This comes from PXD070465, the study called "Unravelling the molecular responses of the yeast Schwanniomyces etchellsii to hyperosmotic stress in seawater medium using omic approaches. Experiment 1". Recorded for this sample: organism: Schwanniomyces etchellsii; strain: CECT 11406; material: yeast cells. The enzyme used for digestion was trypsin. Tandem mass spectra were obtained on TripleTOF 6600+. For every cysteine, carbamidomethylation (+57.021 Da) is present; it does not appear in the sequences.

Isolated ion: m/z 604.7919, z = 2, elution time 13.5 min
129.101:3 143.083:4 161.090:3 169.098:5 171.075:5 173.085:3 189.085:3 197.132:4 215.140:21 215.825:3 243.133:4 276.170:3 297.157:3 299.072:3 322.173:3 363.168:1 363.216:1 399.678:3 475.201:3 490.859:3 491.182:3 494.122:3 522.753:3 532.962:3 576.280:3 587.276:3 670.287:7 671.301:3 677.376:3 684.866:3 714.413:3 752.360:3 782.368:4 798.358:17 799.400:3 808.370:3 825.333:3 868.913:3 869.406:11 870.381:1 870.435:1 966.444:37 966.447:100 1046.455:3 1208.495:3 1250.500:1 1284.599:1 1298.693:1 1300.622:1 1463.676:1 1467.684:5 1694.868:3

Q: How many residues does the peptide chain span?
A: Its length is 10 residues.

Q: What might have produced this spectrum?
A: EIPAQSCFTR
Estimated probability: 95%
Runners-up: nothing close

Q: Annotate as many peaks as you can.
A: 169.098 [PA internal], 215.140 [a2], 243.133 [b2], 276.170 [y2], 297.157 [PAQ internal], 322.173 [b3-H2O], 399.678 [y6²⁺], 670.287 [y5], 798.358 [y6], 869.406 [y7], 966.447 [y8]

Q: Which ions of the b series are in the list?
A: b2.